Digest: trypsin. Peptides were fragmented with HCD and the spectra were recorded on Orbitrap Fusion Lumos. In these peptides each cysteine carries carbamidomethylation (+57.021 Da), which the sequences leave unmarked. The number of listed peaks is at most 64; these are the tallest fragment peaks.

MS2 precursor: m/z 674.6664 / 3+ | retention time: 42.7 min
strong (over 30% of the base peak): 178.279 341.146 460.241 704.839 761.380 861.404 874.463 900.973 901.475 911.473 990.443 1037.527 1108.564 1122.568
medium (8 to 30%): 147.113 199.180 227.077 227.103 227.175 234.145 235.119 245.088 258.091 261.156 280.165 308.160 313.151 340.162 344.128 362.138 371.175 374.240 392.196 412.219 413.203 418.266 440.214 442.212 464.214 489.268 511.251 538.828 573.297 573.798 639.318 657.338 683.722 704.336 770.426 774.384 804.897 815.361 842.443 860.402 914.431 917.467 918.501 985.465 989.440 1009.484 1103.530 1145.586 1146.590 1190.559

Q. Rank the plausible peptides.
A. ETMLPENVAYLSNADLNK, 99%

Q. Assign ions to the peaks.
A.
147.113: y1
261.156: y2
341.146: internal PEN
344.128: b3-H2O
362.138: b3
374.240: y3
440.214: internal PENV
489.268: y4
511.251: internal PENVA
761.380: y7
774.384: y14²⁺
815.361: b7
874.463: y8
914.431: b8
985.465: b9
1037.527: y9
1108.564: y10

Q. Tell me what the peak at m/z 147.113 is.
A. The m/z 147.113 peak is y1, meaning the last residue (K), charge 1+.

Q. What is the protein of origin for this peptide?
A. NEDD4-binding protein 2 (N4BP2, Q86UW6, Homo sapiens), residues 643 to 660.